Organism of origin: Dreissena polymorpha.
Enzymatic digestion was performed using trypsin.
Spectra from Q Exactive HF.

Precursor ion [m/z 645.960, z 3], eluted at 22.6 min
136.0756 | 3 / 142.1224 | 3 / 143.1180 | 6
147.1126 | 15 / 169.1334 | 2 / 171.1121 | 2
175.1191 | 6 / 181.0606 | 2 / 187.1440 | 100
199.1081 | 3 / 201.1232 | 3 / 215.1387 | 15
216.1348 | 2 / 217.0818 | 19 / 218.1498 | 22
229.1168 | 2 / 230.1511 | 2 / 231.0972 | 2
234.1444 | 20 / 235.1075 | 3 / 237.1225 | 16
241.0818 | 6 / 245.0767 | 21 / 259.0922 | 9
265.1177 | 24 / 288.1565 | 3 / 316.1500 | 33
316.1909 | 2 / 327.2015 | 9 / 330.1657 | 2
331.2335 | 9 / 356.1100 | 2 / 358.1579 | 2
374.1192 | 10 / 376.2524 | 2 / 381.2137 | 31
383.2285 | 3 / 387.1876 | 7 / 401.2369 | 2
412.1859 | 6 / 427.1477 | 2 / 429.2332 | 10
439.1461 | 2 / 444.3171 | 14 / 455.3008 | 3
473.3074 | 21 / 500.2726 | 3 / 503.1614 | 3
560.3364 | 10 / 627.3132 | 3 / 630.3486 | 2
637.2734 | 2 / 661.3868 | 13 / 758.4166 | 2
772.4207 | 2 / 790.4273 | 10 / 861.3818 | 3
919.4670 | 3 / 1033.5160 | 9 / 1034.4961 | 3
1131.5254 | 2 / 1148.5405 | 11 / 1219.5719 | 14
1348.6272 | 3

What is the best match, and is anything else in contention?
TLDEEEADNEETSPTKK (confidence 0.99)

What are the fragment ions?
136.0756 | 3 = unknown / 142.1224 | 3 = unknown / 143.1180 | 6 = unknown
147.1126 | 15 = y1 / 169.1334 | 2 = unknown / 171.1121 | 2 = internal PT-28
175.1191 | 6 = unknown / 181.0606 | 2 = unknown / 187.1440 | 100 = a2
199.1081 | 3 = internal PT / 201.1232 | 3 = internal LD-28 / 215.1387 | 15 = b2
216.1348 | 2 = unknown / 217.0818 | 19 = internal DE-28 / 218.1498 | 22 = unknown
229.1168 | 2 = internal LD / 230.1511 | 2 = internal TK / 231.0972 | 2 = internal ET
234.1444 | 20 = unknown / 235.1075 | 3 = unknown / 237.1225 | 16 = unknown
241.0818 | 6 = internal EE-18 / 245.0767 | 21 = internal DE / 259.0922 | 9 = internal EE
265.1177 | 24 = unknown / 288.1565 | 3 = unknown / 316.1500 | 33 = unknown
316.1909 | 2 = unknown / 327.2015 | 9 = internal PTK / 330.1657 | 2 = b3
331.2335 | 9 = unknown / 356.1100 | 2 = internal DEE-18 / 358.1579 | 2 = internal LDE
374.1192 | 10 = internal DEE / 376.2524 | 2 = y3 / 381.2137 | 31 = unknown
383.2285 | 3 = unknown / 387.1876 | 7 = internal TSPT / 401.2369 | 2 = unknown
412.1859 | 6 = unknown / 427.1477 | 2 = unknown / 429.2332 | 10 = unknown
439.1461 | 2 = unknown / 444.3171 | 14 = unknown / 455.3008 | 3 = y4-18
473.3074 | 21 = y4 / 500.2726 | 3 = unknown / 503.1614 | 3 = internal DEEE
560.3364 | 10 = y5 / 627.3132 | 3 = unknown / 630.3486 | 2 = unknown
637.2734 | 2 = unknown / 661.3868 | 13 = y6 / 758.4166 | 2 = unknown
772.4207 | 2 = y7-18 / 790.4273 | 10 = y7 / 861.3818 | 3 = unknown
919.4670 | 3 = y8 / 1033.5160 | 9 = y9 / 1034.4961 | 3 = unknown
1131.5254 | 2 = y10-17 / 1148.5405 | 11 = y10 / 1219.5719 | 14 = y11
1348.6272 | 3 = y12

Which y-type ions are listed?
y1, y3, y4, y5, y6, y7, y8, y9, y10, y11 and y12.

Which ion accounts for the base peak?
Ion: a2. m/z: 187.1440. Corresponds to the first 2 residues (TL), charge 1+, minus CO.